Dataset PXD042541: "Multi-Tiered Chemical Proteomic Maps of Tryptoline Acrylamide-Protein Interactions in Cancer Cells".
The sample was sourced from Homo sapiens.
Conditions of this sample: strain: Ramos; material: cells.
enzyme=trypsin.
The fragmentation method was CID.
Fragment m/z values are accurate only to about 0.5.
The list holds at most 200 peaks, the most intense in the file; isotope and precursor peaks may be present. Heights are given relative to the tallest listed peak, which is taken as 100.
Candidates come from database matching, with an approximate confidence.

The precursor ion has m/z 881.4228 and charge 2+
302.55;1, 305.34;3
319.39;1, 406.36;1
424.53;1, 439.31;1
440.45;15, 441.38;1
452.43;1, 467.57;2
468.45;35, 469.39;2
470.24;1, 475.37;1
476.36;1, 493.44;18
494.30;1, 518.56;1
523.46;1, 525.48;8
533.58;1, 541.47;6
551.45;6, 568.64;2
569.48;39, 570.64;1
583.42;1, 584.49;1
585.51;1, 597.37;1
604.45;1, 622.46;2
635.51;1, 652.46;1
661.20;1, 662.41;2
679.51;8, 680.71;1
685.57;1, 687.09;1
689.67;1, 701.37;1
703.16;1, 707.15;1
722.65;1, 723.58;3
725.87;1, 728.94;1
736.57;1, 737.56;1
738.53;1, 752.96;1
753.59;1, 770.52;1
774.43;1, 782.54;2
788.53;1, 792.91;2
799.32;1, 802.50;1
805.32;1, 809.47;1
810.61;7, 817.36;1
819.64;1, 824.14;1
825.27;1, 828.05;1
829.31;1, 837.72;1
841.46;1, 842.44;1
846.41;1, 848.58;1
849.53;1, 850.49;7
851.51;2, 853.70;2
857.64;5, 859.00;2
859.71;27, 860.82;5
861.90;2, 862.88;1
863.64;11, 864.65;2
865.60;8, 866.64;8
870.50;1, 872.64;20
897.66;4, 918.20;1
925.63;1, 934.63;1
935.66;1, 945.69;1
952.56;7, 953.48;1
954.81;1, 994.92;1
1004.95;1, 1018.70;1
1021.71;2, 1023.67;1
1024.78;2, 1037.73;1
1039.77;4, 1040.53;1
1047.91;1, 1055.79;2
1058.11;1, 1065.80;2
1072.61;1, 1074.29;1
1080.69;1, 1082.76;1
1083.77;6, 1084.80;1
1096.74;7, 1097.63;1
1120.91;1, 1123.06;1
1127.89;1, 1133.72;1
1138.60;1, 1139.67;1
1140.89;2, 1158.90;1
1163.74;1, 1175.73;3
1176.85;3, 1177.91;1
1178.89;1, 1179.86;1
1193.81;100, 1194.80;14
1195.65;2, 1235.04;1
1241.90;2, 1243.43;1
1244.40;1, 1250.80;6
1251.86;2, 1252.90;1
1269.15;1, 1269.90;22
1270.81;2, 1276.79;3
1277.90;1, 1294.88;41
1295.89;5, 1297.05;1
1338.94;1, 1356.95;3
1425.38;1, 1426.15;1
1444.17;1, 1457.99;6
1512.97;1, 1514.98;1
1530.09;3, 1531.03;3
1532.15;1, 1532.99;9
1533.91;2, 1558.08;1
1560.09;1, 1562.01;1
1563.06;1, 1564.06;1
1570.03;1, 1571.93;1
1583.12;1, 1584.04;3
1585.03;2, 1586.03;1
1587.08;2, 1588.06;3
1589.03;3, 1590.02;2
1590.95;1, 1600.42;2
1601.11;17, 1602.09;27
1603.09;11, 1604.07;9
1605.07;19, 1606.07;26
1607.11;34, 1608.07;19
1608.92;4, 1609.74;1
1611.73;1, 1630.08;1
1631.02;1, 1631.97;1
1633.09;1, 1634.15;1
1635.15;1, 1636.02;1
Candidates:
1. (+304.21)-YTPGSSWGESSSGR [firm, 99%]
Formula: C69[13C]7H113N19[15N]2O27 | Theoretical neutral mass: 1760.8290 Da | Precursor error: +1.1 ppm | Intensity explained: 50% | Protein match: Trinucleotide repeat-containing gene 6A protein (TNRC6A, Q8NDV7) | Residues whose order the peaks leave open: none
Peak assignments:
- y12+, 1193.81
- y13+, 1294.88
- b2+, 569.48
- b1+, 468.45
- b9+, 1269.90
- prec-H2O++, 872.64
- y5+, 493.44
- a1+, 440.45
- y12+ 13C, 1194.80
- y7+, 679.51
- y8+, 865.60
- y9+, 952.56
- b5+, 810.61
- y11+, 1096.74
- a2+, 541.47
- b7+, 1083.77
- b2-H2O+, 551.45
- y13+ 13C, 1295.89
- y10+, 1039.77
- b6+, 897.66
- y12-H2O+, 1175.73
- y13-H2O+, 1276.79
- b12+, 1531.03
- b4+, 723.58
- b13+ 13C, 1589.03
- b13+, 1588.06
- b10+, 1356.95
- y12-H2O+ 13C, 1176.85
- b8+, 1140.89
- b7-H2O+, 1065.80
- b9+ 13C, 1270.81
- b1+ 13C, 469.39
- b2+ 13C, 570.64
- y5+ 13C, 494.30
- y11+ 13C, 1097.63
- b12+ 13C, 1532.15
- y9+ 13C, 953.48
- b7+ 13C, 1084.80
- y13-H2O+ 13C, 1277.90